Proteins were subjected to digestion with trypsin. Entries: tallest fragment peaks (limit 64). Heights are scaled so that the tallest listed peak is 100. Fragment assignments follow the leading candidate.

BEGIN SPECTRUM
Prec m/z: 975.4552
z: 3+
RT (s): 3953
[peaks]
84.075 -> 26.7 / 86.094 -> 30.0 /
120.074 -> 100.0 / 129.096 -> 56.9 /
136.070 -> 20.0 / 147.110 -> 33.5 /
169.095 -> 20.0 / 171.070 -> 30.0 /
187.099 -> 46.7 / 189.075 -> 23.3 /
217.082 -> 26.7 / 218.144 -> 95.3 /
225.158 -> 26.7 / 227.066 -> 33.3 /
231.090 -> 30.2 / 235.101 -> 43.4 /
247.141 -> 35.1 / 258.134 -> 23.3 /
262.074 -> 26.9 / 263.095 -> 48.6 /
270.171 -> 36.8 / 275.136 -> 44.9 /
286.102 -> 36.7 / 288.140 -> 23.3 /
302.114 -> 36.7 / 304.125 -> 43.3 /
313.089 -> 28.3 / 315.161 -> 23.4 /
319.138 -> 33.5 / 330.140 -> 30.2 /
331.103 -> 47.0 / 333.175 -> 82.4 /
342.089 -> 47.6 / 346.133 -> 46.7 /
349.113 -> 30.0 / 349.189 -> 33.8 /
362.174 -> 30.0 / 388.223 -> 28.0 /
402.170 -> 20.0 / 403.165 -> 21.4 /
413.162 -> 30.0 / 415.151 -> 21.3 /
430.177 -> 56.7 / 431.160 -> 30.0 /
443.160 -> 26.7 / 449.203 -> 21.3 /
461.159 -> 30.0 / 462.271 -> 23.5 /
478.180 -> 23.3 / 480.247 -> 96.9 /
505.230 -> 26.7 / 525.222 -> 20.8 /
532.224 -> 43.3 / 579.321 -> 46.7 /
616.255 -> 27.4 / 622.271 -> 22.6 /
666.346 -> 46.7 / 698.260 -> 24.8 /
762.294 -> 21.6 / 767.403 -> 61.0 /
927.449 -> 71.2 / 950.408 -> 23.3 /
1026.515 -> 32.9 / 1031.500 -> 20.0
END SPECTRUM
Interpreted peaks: 147.110 y1, 218.144 y2, 333.175 y3, 480.247 y4, 579.321 y5, 666.346 y6, 767.403 y7, 927.449 y8, 1026.515 y9, 270.171 b3, 950.408 b9, 315.161 y3-H2O, 505.230 y9-NH3++, 1031.500 b10-H2O, 319.138 internal FNG, 331.103 internal C[Carbamidomethyl]TS-H2O, 349.113 internal C[Carbamidomethyl]TS, 362.174 internal VFD, 449.203 internal SVFD, 461.159 internal TEDD, 86.094 Imm-L/I
Possible identities:
- GVLGYTEDDVVSTDFNGEVC[Carbamidomethyl]TSVFDAK: 90%
PTMs: carbamidomethylation on C20; Theoretical neutral mass: 2923.3069 Da; Precursor error: +12.6 ppm; Intensity explained: 39%; Backbone bonds with an ion: 11 of 26; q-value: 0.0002; Measured neutral mass: 2923.344 Da; Residues whose order the peaks leave open: G1-L3, G4-D9, V10-E18